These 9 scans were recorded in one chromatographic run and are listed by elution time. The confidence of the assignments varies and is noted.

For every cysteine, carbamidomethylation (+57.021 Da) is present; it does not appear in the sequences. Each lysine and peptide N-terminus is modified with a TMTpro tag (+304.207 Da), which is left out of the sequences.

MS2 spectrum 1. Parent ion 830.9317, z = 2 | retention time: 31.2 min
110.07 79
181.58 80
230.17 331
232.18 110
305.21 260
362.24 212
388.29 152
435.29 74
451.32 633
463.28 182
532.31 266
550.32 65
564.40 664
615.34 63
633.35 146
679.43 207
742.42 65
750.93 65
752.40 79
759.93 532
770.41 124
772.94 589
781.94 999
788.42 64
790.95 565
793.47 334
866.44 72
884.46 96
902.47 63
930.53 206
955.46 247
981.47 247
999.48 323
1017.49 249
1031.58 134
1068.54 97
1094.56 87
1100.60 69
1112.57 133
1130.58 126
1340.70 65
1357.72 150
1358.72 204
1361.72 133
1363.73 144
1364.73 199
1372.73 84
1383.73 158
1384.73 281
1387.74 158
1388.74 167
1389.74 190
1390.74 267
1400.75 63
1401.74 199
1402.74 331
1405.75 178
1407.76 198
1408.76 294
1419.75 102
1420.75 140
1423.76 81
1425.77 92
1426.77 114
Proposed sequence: GTST[Phospho]HNDIK
Probability correct: 0.60
Other candidates: GTS[Phospho]THNDIK 0.35
Same sequence; the site is what is uncertain.
Precursor neutral mass: 1659.849 Da
Annotated peaks under the best match:
Imm-H	110.07
cleaved tag	305.21
b1	362.24
a2	435.29
y1	451.32
b2	463.28
b3-H2O	532.31
b3	550.32
y2	564.40
b4-H3PO4	633.35
y3	679.43
b5-H3PO4	770.41
precursor-H3PO4++	781.94
y4	793.47
b6-H3PO4	884.46
y5	930.53
b7-H3PO4	999.48
y7-H3PO4	1100.60
b8-H3PO4	1112.57

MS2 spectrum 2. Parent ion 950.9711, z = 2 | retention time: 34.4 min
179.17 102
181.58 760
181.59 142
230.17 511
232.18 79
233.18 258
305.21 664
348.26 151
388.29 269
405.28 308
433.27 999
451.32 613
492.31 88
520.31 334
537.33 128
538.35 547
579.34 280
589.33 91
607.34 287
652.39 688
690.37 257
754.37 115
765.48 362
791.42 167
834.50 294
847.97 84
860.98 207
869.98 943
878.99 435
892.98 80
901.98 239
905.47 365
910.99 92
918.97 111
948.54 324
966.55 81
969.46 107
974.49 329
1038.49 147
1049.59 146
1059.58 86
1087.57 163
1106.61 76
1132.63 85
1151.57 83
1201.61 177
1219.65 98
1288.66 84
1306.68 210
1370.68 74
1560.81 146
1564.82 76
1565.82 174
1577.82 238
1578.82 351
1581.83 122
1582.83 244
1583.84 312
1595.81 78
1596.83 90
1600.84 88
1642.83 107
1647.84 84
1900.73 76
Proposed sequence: QSSM[Oxidation]TNS[Phospho]INSK
Probability correct: 0.98
Precursor mass error: +1.0 ppm | Share of listed intensity explained: 50% | Precursor neutral mass: 1899.928 Da | Order not fixed by the main ion series: T5-N6
Annotated peaks:
cleaved tag	305.21
a1	405.28
b1	433.27
y1	451.32
a2	492.31
b2	520.31
y2	538.35
a3	579.34
b3-H2O	589.33
b3	607.34
y3	652.39
b4-CH4SO	690.37
b4	754.37
y4	765.48
b5-CH4SO	791.42
y5-H3PO4	834.50
precursor-H3PO4++	901.98
b6-CH4SO	905.47
precursor-CH4SO++	918.97
y6-H3PO4	948.54
b6	969.46
b7-H3PO4	1038.49
y7-H3PO4	1049.59
b8-H3PO4	1151.57
y10-H3PO4	1370.68

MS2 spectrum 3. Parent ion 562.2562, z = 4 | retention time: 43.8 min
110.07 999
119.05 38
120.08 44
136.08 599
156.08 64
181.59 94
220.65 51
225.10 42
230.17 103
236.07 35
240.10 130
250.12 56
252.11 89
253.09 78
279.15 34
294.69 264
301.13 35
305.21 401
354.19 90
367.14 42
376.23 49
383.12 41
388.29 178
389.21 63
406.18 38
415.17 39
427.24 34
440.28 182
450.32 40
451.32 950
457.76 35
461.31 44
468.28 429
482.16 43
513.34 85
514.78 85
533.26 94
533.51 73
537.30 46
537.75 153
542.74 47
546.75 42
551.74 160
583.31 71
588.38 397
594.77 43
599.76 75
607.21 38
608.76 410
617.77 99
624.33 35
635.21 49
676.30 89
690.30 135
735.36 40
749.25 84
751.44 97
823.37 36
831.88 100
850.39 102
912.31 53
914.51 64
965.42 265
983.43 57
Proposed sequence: YS[Phospho]SEDDHNYYHK
Probability correct: 0.60
Other candidates: YSS[Phospho]EDDHNYYHK 0.40
Same sequence; the site is what is uncertain.
Precursor neutral mass: 2244.996 Da
Annotated peaks under the best match:
Imm-H	110.07
Imm-Y	136.08
internal DH-CO	225.10
internal HN	252.11
internal DH	253.09
y2++	294.69
internal YH	301.13
cleaved tag	305.21
internal DHN	367.14
y3++	376.23
y6+++	389.21
internal HNY	415.17
a1	440.28
y1	451.32
y4++	457.76
b1	468.28
internal DDHN	482.16
y5++	514.78
b2-H3PO4	537.30
y6++	583.31
y2	588.38
b8-H3PO4++	617.77
b3-H3PO4	624.33
y3	751.44
y4	914.51
b6-H3PO4	983.43

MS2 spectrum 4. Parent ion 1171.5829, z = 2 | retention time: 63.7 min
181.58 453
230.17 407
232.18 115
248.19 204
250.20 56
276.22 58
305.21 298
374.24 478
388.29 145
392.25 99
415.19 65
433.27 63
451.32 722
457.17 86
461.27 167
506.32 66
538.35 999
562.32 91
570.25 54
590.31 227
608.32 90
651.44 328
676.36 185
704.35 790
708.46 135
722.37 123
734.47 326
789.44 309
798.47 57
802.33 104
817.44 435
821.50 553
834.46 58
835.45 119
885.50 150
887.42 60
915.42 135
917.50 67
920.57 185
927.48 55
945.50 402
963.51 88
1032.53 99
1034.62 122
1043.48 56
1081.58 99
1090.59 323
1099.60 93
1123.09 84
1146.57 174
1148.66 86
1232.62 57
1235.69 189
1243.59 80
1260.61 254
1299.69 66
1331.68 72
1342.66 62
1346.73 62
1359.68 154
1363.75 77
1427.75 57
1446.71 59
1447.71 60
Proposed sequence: S[Phospho]SENIQSNNVSM[Oxidation]ISK
Probability correct: 0.50
Other candidates: SS[Phospho]ENIQSNNVSM[Oxidation]ISK 0.45
Same sequence; the site is what is uncertain.
Precursor neutral mass: 2341.151 Da
Annotated peaks under the best match:
cleaved tag	305.21
internal SNNV	415.19
y1	451.32
b2-H3PO4	461.27
y2	538.35
b3-H3PO4	590.31
y3	651.44
b4-H3PO4	704.35
y4-CH4SO	734.47
y4	798.47
b4	802.33
b5-H3PO4	817.44
y5-CH4SO	821.50
y5	885.50
a5	887.42
b5	915.42
y6-CH4SO	920.57
b6-H3PO4	945.50
b7-H3PO4	1032.53
y7-CH4SO	1034.62
b6	1043.48
y7-NH3	1081.58
b8-H3PO4	1146.57
y8-CH4SO	1148.66
y9-CH4SO	1235.69
b9-H3PO4	1260.61
y9	1299.69
b10-H3PO4	1359.68
y10-CH4SO	1363.75
y10	1427.75
b11-H3PO4	1446.71
b11-H3PO4 M+1	1447.71

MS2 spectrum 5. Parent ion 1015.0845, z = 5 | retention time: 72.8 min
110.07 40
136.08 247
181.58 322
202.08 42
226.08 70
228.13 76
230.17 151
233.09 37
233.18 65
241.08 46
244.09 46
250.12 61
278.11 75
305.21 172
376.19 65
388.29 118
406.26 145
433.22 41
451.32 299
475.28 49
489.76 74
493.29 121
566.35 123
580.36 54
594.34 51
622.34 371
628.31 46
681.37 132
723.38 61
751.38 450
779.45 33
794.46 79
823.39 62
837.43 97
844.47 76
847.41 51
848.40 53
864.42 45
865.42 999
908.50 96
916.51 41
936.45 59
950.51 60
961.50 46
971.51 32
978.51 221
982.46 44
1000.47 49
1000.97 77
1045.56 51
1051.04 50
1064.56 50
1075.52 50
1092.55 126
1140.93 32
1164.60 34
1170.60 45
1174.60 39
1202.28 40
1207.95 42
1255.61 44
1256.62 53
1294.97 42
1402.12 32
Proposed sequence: TSEENINYNS[Phospho]NNSNENSVQDKKS[Phospho]VEEHNIDDK
Probability correct: 0.15
Other candidates: TSEENINYNS[Phospho]NNS[Phospho]NENSVQDKKSVEEHNIDDK 0.15; TSEENINYNS[Phospho]NNSNENS[Phospho]VQDKKSVEEHNIDDK 0.15; TSEENINYNSNNS[Phospho]NENSVQDKKS[Phospho]VEEHNIDDK 0.15; something unlisted 0.40
Same sequence; the site is what is uncertain.
Precursor neutral mass: 5070.386 Da
Annotated peaks under the best match:
Imm-H	110.07
Imm-Y	136.08
internal NS	202.08
internal EN-H2O	226.08
internal NI	228.13
internal EN	244.09
internal NY-CO	250.12
internal NY	278.11
cleaved tag	305.21
b1	406.26
y1	451.32
b2-H2O	475.28
b2	493.29
y2	566.35
a3	594.34
b3	622.34
y3	681.37
a4	723.38
b4	751.38
y4	794.46
a5	837.43
b5-H2O	847.41
b5-NH3	848.40
b5	865.42
y5	908.50
a6	950.51
b6	978.51
y6	1045.56
a7	1064.56
b7-NH3	1075.52
b7	1092.55
y7	1174.60
b8	1255.61
b8 M+1	1256.62

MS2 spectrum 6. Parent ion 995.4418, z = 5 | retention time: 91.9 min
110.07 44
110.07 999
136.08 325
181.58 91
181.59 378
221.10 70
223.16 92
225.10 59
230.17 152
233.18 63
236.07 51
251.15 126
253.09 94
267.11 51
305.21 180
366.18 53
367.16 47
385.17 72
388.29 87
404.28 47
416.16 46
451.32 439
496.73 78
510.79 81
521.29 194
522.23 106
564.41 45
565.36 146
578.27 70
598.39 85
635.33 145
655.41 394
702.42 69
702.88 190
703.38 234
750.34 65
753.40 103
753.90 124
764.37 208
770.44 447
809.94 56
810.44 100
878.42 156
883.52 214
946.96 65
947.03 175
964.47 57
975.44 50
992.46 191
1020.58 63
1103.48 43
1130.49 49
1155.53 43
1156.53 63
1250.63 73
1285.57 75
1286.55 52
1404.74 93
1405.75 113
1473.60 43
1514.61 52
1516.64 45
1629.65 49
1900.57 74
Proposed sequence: TDNENNYEDDNVM[Oxidation]HNQS[Phospho]DYQYDHLLTPGTEHLDGFK
Probability correct: 0.65
Other candidates: TDNENNYEDDNVM[Oxidation]HNQSDY[Phospho]QYDHLLTPGTEHLDGFK 0.10; TDNENNYEDDNVM[Oxidation]HNQSDYQY[Phospho]DHLLTPGTEHLDGFK 0.10; TDNENNYEDDNVM[Oxidation]HNQSDYQYDHLLT[Phospho]PGTEHLDGFK 0.05
Same sequence; the site is what is uncertain.
Precursor neutral mass: 4972.173 Da
Annotated peaks under the best match:
Imm-H	110.07
Imm-Y	136.08
internal HL-CO	223.16
internal DH-CO	225.10
internal HL	251.15
internal DH	253.09
internal EH	267.11
cleaved tag	305.21
internal DHL	366.18
internal PGTE	385.17
internal YDH	416.16
y1	451.32
y6++	510.79
b2	521.29
internal PGTEH	522.23
y2	598.39
b3	635.33
y3	655.41
y10++	702.88
y10++ M+1	703.38
y11++	753.40
y11++ M+1	753.90
b4	764.37
y4	770.44
y12++	809.94
y12++ M+1	810.44
b5	878.42
y5	883.52
a6	964.47
b6-NH3	975.44
b6	992.46
y6	1020.58
b7	1155.53
y10	1404.74
y10 M+1	1405.75
b10	1514.61

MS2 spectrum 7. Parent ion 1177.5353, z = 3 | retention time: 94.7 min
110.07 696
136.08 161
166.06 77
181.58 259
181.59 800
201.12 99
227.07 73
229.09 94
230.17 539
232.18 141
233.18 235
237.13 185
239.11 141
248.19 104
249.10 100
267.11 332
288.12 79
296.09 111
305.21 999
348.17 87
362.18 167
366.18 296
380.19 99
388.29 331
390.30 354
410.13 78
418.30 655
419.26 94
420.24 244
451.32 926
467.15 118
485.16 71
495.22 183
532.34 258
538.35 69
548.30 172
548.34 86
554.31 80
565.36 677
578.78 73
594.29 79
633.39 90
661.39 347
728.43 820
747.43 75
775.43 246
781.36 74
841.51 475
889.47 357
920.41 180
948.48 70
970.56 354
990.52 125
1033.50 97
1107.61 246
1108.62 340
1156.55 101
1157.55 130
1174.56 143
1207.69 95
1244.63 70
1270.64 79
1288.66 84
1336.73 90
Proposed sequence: INENNTS[Phospho]DIES[Phospho]DNGEVEVHEIYNK
Probability correct: 0.98
Precursor mass error: +1.6 ppm | Share of listed intensity explained: 68% | Precursor neutral mass: 3529.584 Da | Order not fixed by the main ion series: S7-V18
Annotated peaks:
Imm-H	110.07
Imm-Y	136.08
internal NN	229.09
internal VH	237.13
internal HE-CO	239.11
internal HE-H2O	249.10
internal HE	267.11
cleaved tag	305.21
internal EVH-H2O	348.17
internal HEI-H2O	362.18
internal EVH	366.18
internal HEI	380.19
a1	390.30
internal IES[Phospho]	410.13
b1	418.30
y1	451.32
internal EVHE	495.22
b2	532.34
y2-NH3	548.34
y6++	554.31
y2	565.36
a3	633.39
b3	661.39
y3	728.43
a4	747.43
b4	775.43
y4	841.51
b5	889.47
y5	970.56
b6	990.52
y6	1107.61
y6 M+1	1108.62
b8-H3PO4	1174.56

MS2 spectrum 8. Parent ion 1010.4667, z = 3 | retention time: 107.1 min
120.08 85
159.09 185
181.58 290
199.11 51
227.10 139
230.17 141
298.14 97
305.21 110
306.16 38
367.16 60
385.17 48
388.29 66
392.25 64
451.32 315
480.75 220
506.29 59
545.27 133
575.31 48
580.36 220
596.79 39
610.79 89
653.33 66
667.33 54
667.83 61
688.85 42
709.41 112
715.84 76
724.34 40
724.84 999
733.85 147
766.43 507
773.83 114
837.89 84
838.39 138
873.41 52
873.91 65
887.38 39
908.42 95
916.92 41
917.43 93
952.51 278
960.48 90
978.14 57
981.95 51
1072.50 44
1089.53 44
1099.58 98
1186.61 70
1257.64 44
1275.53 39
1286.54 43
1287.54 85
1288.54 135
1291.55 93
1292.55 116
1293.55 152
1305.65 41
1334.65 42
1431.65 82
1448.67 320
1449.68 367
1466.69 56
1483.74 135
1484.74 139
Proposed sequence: SNS[Phospho]RNDEMLDPEASFWGEEK
Probability correct: 0.98
Precursor mass error: +0.4 ppm | Share of listed intensity explained: 71% | Precursor neutral mass: 3028.378 Da | Order not fixed by the main ion series: S3-D10, P11-E12
Annotated peaks:
Imm-F	120.08
Imm-W	159.09
internal PE-CO	199.11
internal PE	227.10
internal PEA	298.14
cleaved tag	305.21
internal PEAS	385.17
b1	392.25
y1	451.32
b6-H3PO4++	480.75
b2	506.29
b7-H3PO4++	545.27
b3-H3PO4	575.31
y2	580.36
b8-H3PO4++	610.79
b9-H3PO4++	667.33
b9-H3PO4++ M+1	667.83
y3	709.41
b10-H3PO4++	724.84
y4	766.43
b10++	773.83
b12-H3PO4++	837.89
b12-H3PO4++ M+1	838.39
b13-H3PO4++	873.41
b13-H3PO4++ M+1	873.91
b14-H3PO4++	916.92
y5	952.51
b6-H3PO4	960.48
b7-H3PO4	1089.53
y6	1099.58
y7	1186.61
y8	1257.64
b10-H3PO4	1448.67
b10-H3PO4 M+1	1449.68
y10	1483.74
y10 M+1	1484.74

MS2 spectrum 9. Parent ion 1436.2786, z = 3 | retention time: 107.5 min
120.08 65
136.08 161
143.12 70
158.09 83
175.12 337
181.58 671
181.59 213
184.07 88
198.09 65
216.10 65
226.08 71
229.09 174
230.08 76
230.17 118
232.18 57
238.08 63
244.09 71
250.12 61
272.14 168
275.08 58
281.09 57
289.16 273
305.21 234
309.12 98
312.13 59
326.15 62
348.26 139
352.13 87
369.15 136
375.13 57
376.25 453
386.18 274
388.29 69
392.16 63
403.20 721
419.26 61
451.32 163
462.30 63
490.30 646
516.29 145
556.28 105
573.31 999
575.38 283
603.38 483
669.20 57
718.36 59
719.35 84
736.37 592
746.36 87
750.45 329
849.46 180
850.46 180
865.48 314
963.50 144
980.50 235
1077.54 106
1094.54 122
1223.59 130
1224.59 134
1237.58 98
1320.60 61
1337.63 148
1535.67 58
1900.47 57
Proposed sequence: ANIFDDNENM[Oxidation]QNTNNYIDNNS[Phospho]NNCNNLYGINNR
Probability correct: 0.45
Other candidates: ANIFDDNENM[Oxidation]QNT[Phospho]NNYIDNNSNNCNNLYGINNR 0.45; ANIFDDNENM[Oxidation]QNTNNY[Phospho]IDNNSNNCNNLYGINNR 0.05
Same sequence; the site is what is uncertain.
Precursor neutral mass: 4305.814 Da
Annotated peaks under the best match:
Imm-F	120.08
Imm-Y	136.08
y1-NH3	158.09
y1	175.12
internal NT-H2O	198.09
internal NT	216.10
internal NE-H2O	226.08
internal NN	229.09
internal DN	230.08
internal NE	244.09
y2-NH3	272.14
internal NC	275.08
y2	289.16
cleaved tag	305.21
a1	348.26
b1	376.25
y3-NH3	386.18
internal NNY	392.16
y3	403.20
a2	462.30
b2	490.30
y4	516.29
y5-NH3	556.28
y5	573.31
a3	575.38
b3	603.38
y6-NH3	719.35
y6	736.37
b4	750.45
y7	849.46
y7 M+1	850.46
b5	865.48
y8	963.50
b6	980.50
y9	1077.54
b7	1094.54
b8	1223.59
b8 M+1	1224.59
y10	1237.58
b9-NH3	1320.60
b9	1337.63

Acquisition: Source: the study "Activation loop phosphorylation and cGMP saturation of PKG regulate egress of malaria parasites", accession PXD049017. Taxon: Plasmodium falciparum 3D7. Sample details: strain: 3D7; material: schizonts; treatment: compound 2 for 2 h then washout for 15 min; extract: phosphopeptides (SMOAC TiO2 and Fe-NTA), high pH reversed-phase fraction; tmt mix: PKG-GFP control, pkg T695A and pkg T695E lines (rapamycin treated), 3 biological x 2 technical replicates; fraction: 4. Proteolytic enzyme: trypsin. How were the spectra acquired? On Orbitrap Eclipse, using HCD.